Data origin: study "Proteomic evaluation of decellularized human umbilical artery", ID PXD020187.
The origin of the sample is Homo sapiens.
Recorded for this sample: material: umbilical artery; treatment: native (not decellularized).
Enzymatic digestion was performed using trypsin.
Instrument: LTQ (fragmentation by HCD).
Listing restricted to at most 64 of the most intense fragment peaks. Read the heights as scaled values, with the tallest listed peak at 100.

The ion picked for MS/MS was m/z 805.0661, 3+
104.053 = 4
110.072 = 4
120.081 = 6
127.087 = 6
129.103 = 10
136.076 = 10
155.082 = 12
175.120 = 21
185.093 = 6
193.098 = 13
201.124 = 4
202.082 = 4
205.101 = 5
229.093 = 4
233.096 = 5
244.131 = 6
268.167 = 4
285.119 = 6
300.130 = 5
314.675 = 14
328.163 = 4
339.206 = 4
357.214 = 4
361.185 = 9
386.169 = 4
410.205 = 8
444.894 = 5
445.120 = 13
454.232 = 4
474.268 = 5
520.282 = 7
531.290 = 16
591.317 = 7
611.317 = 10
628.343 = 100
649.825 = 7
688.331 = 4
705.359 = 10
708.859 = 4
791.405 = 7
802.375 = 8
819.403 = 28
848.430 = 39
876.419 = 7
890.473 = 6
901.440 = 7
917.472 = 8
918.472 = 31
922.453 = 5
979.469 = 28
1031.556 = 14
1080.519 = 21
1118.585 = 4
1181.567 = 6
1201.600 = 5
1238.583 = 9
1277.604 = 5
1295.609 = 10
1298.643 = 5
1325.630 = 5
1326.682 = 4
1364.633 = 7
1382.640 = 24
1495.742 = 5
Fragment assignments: 175.120 is y1 | 361.185 is y3 | 474.268 is y4 | 531.290 is y5 | 628.343 is y6 | 314.675 is y6^2 | 791.405 is y7 | 979.469 is y8 | 1080.519 is y9 | 1181.567 is y10 | 1238.583 is y11 | 1295.609 is y12 | 1382.640 is y13 | 244.131 is b2 | 357.214 is b3 | 520.282 is b4 | 591.317 is b5 | 705.359 is b6 | 819.403 is b7 | 410.205 is b7^2 | 918.472 is b8 | 1031.556 is b9 | 1118.585 is b10 | 611.317 is y6-NH3 | 1277.604 is y12-H2O | 1364.633 is y13-H2O | 339.206 is b3-H2O | 688.331 is b6-NH3 | 802.375 is b7-NH3 | 901.440 is b8-NH3 | 708.859 is b14-H2O^2 | 890.473 is a8 | 127.087 is internal-PG-CO | 155.082 is internal-PG | 201.124 is internal-LS | 202.082 is internal-SGG | 229.093 is internal-NN | 268.167 is internal-PGI | 300.130 is internal-ANN | 328.163 is internal-NNV | 454.232 is internal-PGIAD | 104.053 is Imm-M | 136.076 is Imm-Y
Suggested sequence: KDLYANNVLSGGTTM(cam)YPGIADR
Estimated confidence: 0.55
Could also be: something unlisted [0.45]
Neutral mass: 2412.176 Da